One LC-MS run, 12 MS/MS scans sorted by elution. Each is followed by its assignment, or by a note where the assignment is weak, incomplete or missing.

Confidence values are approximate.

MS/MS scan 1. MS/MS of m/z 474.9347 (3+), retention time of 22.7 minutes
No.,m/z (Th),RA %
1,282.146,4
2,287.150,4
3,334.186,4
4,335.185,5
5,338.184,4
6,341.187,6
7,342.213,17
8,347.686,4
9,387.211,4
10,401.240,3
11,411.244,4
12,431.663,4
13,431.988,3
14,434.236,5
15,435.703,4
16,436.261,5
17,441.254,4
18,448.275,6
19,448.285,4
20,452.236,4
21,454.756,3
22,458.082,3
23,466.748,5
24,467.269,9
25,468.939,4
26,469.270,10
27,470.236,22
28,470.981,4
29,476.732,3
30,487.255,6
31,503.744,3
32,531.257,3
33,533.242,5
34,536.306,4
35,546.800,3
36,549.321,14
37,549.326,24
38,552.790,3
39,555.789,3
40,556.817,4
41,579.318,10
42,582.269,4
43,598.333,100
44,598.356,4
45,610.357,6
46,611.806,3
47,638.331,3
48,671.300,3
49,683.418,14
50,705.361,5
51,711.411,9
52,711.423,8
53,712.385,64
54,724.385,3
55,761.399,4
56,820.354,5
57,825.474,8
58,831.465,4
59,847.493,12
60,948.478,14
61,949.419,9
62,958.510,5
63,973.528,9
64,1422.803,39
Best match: TRPDKIYTISTK
Chance of being right: 0.90
Explained intensity: 57%
Fragment matches: 338.184 -> b3-NH3, 347.686 -> y6-H2O^2+, 441.254 -> y11^3+, 448.275 -> y4, 468.939 -> parent-H2O^3+, 469.270 -> parent-NH3^3+, 470.236 -> b4, 536.306 -> b9-NH3^2+, 549.326 -> y5, 579.318 -> b10-H2O^2+, 598.333 -> b5, 683.418 -> a6, 711.411 -> b6, 712.385 -> y6, 825.474 -> y7, 958.510 -> b8-NH3, 1422.803 -> parent

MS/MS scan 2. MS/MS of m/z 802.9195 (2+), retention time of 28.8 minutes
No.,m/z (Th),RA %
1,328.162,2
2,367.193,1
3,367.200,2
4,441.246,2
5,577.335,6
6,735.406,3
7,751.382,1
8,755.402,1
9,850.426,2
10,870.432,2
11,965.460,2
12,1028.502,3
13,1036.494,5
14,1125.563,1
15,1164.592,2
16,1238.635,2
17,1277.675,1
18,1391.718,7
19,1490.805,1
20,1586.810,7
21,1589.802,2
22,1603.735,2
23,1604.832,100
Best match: NVNLKADDGTPLYGK
Chance of being right: 0.99
Explained intensity: 90%
Species: Chryseobacterium nematophagum
Fragment matches: 328.162 -> b3, 367.200 -> y3, 441.246 -> b4, 577.335 -> y5, 735.406 -> y7, 755.402 -> b7, 850.426 -> y8, 870.432 -> b8, 965.460 -> y9, 1028.502 -> b10, 1036.494 -> y10, 1125.563 -> b11, 1164.592 -> y11, 1238.635 -> b12, 1277.675 -> y12, 1391.718 -> y13, 1604.832 -> parent

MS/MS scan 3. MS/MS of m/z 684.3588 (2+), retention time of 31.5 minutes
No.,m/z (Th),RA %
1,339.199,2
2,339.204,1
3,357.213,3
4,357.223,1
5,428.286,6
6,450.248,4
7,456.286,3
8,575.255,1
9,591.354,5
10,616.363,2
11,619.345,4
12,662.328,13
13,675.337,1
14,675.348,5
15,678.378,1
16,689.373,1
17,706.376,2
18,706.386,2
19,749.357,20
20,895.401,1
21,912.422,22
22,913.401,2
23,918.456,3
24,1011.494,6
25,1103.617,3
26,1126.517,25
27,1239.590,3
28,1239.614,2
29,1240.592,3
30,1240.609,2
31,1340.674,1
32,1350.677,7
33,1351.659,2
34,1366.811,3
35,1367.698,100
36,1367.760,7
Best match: KIDVYSPDQFR
Chance of being right: 0.99
Explained intensity: 86%
Fragment matches: 339.204 -> b3-H2O, 357.213 -> b3, 428.286 -> a4, 450.248 -> y3, 456.286 -> b4, 591.354 -> a5, 619.345 -> b5, 662.328 -> y5, 675.348 -> parent-H2O^2+, 678.378 -> a6, 706.376 -> b6, 749.357 -> y6, 895.401 -> y7-NH3, 912.422 -> y7, 918.456 -> b8, 1011.494 -> y8, 1126.517 -> y9, 1239.590 -> y10, 1240.592 -> y10 13C, 1367.698 -> parent

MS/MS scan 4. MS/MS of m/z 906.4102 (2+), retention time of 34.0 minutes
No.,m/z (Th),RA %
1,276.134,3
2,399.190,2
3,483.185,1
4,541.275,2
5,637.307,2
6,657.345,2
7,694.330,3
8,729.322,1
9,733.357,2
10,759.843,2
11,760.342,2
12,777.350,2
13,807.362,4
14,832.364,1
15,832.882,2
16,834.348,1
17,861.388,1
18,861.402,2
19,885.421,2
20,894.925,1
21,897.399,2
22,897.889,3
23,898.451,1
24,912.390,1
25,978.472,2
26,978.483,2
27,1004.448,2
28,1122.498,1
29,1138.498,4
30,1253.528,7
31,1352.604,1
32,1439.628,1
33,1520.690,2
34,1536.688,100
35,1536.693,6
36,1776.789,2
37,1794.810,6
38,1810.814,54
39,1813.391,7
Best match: FQPSVDC[Carbamidomethyl]GINGNGSGFR
Chance of being right: 0.99
Explained intensity: 59%
Fragment matches: 276.134 -> b2, 399.190 -> internal PSVD, 541.275 -> b5-H2O, 637.307 -> y6, 694.330 -> y7, 759.843 -> y15-H2O^2+, 760.342 -> y15-NH3^2+, 832.882 -> y16^2+, 834.348 -> b7, 897.399 -> parent-H2O^2+, 897.889 -> parent-NH3^2+, 978.472 -> y10, 1004.448 -> b9, 1138.498 -> y11, 1253.528 -> y12, 1352.604 -> y13, 1439.628 -> y14, 1536.688 -> y15

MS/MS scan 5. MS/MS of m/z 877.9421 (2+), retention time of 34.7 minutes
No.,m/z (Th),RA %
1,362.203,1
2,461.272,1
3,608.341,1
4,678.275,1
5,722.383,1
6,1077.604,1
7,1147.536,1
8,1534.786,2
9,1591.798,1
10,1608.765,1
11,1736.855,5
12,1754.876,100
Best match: YGGGDLDKNLNFVNTK
Chance of being right: 0.90
Explained intensity: 96%
Fragment matches: 362.203 -> y3, 461.272 -> y4, 608.341 -> y5, 678.275 -> b7, 722.383 -> y6, 1077.604 -> y9, 1147.536 -> b11, 1534.786 -> y14, 1591.798 -> y15, 1608.765 -> b15, 1754.876 -> parent

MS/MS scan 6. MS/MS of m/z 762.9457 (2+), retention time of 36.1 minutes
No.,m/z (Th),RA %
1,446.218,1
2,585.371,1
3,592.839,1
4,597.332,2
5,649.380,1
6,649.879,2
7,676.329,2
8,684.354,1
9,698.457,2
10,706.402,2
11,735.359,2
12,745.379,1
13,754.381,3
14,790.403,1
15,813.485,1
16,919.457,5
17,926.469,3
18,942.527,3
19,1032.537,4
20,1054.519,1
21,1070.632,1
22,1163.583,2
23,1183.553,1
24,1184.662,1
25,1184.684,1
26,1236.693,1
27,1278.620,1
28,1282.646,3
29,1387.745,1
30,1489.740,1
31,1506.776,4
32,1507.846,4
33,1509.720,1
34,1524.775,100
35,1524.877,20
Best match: ININKEDIIISPR
Chance of being right: 0.90
Explained intensity: 20%
Fragment matches: 585.371 -> y5, 592.839 -> y10^2+, 649.380 -> y11^2+, 649.879 -> y11^2+ 13C, 698.457 -> y6, 706.402 -> y12^2+, 813.485 -> y7, 942.527 -> y8, 1070.632 -> y9, 1184.662 -> y10, 1236.693 -> b11-NH3, 1524.877 -> parent

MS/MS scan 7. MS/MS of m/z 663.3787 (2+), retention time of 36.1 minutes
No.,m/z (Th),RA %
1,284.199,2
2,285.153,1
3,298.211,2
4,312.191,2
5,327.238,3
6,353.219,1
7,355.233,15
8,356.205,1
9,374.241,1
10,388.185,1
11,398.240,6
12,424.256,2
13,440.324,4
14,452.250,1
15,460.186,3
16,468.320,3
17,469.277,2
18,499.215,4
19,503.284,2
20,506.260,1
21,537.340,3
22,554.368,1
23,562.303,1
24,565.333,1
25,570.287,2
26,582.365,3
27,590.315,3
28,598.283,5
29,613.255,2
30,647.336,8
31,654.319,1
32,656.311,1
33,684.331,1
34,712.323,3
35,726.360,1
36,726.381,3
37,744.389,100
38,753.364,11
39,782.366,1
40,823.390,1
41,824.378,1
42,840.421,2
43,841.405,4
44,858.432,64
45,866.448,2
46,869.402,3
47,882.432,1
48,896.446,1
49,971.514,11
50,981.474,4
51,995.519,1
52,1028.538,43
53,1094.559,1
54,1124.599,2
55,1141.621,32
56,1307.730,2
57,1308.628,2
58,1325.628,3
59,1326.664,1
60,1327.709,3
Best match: AILGINPGSEQVK
Chance of being right: 0.99
Explained intensity: 82%
Fragment matches: 284.199 -> internal ILG, 298.211 -> b3, 327.238 -> a4, 355.233 -> b4, 374.241 -> y3, 398.240 -> internal LGIN, 440.324 -> a5, 468.320 -> b5, 499.215 -> internal PGSEQ, 503.284 -> y4, 506.260 -> y10-NH3^2+, 554.368 -> a6, 565.333 -> b6-NH3, 582.365 -> b6, 590.315 -> y5, 598.283 -> internal PGSEQV, 647.336 -> y6, 726.381 -> y7-H2O, 744.389 -> y7, 840.421 -> y8-H2O, 841.405 -> y8-NH3, 858.432 -> y8, 971.514 -> y9, 1028.538 -> y10, 1124.599 -> y11-NH3, 1141.621 -> y11

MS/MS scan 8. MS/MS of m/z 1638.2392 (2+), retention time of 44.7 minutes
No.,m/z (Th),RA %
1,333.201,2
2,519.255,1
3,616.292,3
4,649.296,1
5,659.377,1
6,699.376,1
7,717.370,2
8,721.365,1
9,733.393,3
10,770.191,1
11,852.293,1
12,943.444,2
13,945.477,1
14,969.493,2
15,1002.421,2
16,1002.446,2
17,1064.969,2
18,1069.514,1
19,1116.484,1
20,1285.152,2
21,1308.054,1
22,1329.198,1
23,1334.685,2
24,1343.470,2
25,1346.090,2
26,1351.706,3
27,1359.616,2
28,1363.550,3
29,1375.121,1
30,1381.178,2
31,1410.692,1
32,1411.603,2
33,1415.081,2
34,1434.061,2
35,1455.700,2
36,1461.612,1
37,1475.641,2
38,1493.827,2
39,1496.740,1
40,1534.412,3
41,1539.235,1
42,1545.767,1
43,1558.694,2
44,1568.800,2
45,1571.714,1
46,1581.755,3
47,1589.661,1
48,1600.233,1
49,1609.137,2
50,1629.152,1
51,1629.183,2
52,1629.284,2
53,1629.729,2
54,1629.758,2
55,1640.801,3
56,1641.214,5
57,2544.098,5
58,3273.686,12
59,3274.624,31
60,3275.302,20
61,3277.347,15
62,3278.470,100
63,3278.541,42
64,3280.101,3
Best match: LVIENYPDGQEEWLETENNPEQEDAGTR
Chance of being right: 0.60
Fragment matches: 519.255 -> y5, 1002.446 -> y9, 1064.969 -> y18-H2O^2+, 1116.484 -> y10, 1475.641 -> y25^2+, 1589.661 -> y14, 1629.729 -> parent-NH3^2+, 2544.098 -> y22

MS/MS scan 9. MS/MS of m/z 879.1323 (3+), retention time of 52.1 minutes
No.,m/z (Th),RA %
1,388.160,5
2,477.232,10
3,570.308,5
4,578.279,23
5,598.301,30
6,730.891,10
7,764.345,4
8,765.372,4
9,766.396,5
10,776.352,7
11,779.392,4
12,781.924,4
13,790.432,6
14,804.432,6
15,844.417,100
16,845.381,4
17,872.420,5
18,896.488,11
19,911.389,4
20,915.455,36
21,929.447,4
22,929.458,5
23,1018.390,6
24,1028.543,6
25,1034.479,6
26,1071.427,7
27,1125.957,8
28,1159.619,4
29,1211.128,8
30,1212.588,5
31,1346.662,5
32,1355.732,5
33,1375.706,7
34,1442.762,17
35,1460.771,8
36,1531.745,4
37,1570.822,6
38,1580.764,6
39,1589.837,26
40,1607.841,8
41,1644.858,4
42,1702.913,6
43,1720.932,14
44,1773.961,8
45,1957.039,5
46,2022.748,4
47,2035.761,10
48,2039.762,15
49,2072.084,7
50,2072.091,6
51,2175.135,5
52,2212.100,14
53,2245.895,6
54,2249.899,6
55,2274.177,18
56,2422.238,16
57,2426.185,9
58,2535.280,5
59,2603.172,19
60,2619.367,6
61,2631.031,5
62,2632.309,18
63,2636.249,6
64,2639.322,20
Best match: TIFTTDGVRPATLSFLAPSENIER
Chance of being right: 0.90
Explained intensity: 47%
Species: Chryseobacterium nematophagum
Fragment matches: 730.891 -> b14^2+, 804.432 -> b15^2+, 844.417 -> y7, 896.488 -> b17^2+, 915.455 -> y8, 1028.543 -> y9, 1159.619 -> b11, 1211.128 -> y22^2+, 1355.732 -> b13-H2O, 1375.706 -> y12, 1442.762 -> b14-H2O, 1460.771 -> b14, 1589.837 -> b15-H2O, 1607.841 -> b15, 1644.858 -> y15, 1702.913 -> b16-H2O, 1720.932 -> b16, 1773.961 -> b17-H2O, 1957.039 -> y18, 2072.084 -> y19, 2274.177 -> y21

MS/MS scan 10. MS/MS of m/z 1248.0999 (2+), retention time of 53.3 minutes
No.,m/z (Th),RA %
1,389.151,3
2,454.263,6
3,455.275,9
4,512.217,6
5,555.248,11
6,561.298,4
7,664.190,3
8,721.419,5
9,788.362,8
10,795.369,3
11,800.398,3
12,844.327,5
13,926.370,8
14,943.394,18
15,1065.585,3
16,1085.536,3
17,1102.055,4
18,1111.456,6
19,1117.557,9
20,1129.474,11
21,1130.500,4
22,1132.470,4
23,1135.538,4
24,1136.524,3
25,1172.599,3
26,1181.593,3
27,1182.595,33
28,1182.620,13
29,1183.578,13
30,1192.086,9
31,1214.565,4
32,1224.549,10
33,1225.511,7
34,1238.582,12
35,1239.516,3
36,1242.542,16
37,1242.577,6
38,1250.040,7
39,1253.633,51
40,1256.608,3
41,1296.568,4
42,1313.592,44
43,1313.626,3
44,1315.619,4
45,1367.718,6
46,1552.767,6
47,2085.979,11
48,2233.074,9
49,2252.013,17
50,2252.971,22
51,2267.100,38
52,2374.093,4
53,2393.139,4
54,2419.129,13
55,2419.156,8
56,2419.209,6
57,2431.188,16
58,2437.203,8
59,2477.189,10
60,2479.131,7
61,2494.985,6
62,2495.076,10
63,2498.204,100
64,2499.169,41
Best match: NNPTQC[Carbamidomethyl]EVWIAPPSLYLM[Oxidation]M[Oxidation]AK
Chance of being right: 0.99
Explained intensity: 40%
Species: Chryseobacterium nematophagum
Fragment matches: 389.151 -> internal C[Carbamidomethyl]EV, 512.217 -> y4, 555.248 -> b5, 788.362 -> y6, 844.327 -> b7, 926.370 -> b8-NH3, 943.394 -> b8, 1085.536 -> y9, 1111.456 -> b9-H2O, 1129.474 -> b9, 1182.595 -> y10, 1214.565 -> a10, 1224.549 -> b10-H2O, 1225.511 -> b10-NH3, 1242.542 -> b10, 1253.633 -> y11, 1296.568 -> b11-NH3, 1313.592 -> b11, 1552.767 -> y13, 2267.100 -> y19

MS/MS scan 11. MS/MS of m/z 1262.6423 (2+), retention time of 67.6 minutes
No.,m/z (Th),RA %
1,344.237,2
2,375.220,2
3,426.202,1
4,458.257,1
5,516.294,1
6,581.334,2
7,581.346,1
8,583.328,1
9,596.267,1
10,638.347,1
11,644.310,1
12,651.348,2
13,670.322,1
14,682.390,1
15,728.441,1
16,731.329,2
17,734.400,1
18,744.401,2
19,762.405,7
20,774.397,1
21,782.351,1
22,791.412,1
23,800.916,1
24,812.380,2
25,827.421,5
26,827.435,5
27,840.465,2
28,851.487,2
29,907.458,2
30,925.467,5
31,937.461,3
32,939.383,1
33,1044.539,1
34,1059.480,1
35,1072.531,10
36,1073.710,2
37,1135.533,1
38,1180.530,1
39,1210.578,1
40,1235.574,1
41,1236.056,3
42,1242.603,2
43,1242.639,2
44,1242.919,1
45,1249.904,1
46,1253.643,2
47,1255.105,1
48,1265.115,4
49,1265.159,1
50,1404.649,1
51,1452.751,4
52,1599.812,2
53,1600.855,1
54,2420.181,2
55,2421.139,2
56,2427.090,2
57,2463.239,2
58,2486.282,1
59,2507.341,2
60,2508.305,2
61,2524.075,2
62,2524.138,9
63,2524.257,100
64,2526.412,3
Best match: LGLTDVYYFPISAFYGDNIVEK
Chance of being right: 0.90
Explained intensity: 61%
Fragment matches: 375.220 -> y3, 581.334 -> b6-H2O, 744.401 -> b7-H2O, 762.405 -> b7, 774.397 -> y7, 791.412 -> y14-H2O^2+, 907.458 -> b8-H2O, 925.467 -> b8, 937.461 -> y8, 1044.539 -> a9, 1072.531 -> b9, 1242.603 -> y11, 1253.643 -> parent-H2O^2+, 1452.751 -> y13, 1599.812 -> y14, 2524.257 -> parent

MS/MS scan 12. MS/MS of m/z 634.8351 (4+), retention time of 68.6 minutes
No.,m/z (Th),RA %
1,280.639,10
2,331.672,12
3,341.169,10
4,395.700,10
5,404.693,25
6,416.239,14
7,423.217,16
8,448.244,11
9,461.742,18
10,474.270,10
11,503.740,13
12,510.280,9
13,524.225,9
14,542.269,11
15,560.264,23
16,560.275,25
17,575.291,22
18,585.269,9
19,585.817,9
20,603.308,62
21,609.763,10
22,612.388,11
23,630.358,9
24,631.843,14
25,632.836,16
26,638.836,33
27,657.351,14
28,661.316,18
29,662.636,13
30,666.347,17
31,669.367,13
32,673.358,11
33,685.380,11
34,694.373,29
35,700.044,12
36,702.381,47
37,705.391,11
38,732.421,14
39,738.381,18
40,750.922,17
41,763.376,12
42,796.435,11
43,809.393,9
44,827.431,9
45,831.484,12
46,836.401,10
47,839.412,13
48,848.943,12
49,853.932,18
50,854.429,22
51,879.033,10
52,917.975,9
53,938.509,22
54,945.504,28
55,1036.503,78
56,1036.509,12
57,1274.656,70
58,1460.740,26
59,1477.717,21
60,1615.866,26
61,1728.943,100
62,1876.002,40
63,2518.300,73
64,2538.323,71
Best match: RHEHTFLDLISELDKVEGIER
Chance of being right: 0.99
Explained intensity: 56%
Species: Chryseobacterium nematophagum
Fragment matches: 280.639 -> b4^2+, 404.693 -> b6^2+, 423.217 -> b3, 474.270 -> y4, 542.269 -> b4-H2O, 560.264 -> b4, 575.291 -> b9^2+, 603.308 -> y5, 631.843 -> b10^2+, 661.316 -> b5, 666.347 -> b11-H2O^2+, 685.380 -> y12-H2O^2+, 694.373 -> y12^2+, 702.381 -> y6, 750.922 -> y13^2+, 853.932 -> b14^2+, 854.429 -> b14^2+ 13C, 917.975 -> b15^2+, 938.509 -> y16^2+, 945.504 -> y8, 1036.503 -> b8, 1274.656 -> y11, 1460.740 -> b12-H2O, 1615.866 -> y14, 1728.943 -> y15, 1876.002 -> y16

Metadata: The sample derives from Chryseobacterium nematophagum. Experimental condition: material: culture supernatant (secreted proteins); time: overnight culture; extract: TCA precipitation. Protease used: trypsin. Data were collected on timsTOF HT.